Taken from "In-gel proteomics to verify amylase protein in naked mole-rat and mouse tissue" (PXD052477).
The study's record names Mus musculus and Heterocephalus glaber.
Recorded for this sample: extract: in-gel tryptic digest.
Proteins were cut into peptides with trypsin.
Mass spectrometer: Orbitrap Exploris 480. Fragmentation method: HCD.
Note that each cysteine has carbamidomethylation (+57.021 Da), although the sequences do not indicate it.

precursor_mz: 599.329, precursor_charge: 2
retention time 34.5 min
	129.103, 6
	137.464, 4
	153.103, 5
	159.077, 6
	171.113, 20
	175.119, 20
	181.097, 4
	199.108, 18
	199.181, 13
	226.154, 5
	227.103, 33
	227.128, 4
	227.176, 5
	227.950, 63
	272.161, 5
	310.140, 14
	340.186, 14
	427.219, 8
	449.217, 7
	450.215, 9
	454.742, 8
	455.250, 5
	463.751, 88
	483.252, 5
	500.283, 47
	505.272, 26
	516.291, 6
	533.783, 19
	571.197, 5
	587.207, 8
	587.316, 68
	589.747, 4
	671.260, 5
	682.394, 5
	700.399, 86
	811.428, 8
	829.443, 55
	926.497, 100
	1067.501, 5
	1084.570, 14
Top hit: LGTPELSPVER
Chance of being right: 99%
Molecular formula: C52H88N14O18
Share of listed intensity explained: 80%
From protein: Acetyl-CoA carboxylase 1 (Acaca, A0AAX6QN56)
Observed mass: 1196.643 Da
Order not shown by the fragments: P8-E10
Assignments: y1 at 175.119 | y4 at 500.283 | y5 at 587.316 | y6 at 700.399 | y7 at 829.443 | y8 at 926.497 | y8++ at 463.751 | y10 at 1084.570 | b2 at 171.113 | b3 at 272.161 | y4-NH3 at 483.252 | y6-H2O at 682.394 | y7-H2O at 811.428 | y8-H2O++ at 454.742 | y9-H2O++ at 505.272 | y10-H2O++ at 533.783 | b2-H2O at 153.103 | int(GT) at 159.077 | int(TP-H2O) at 181.097 | int(TP) at 199.108 | int(PE) at 227.103 | int(PEL) at 340.186 | int(PELS) at 427.219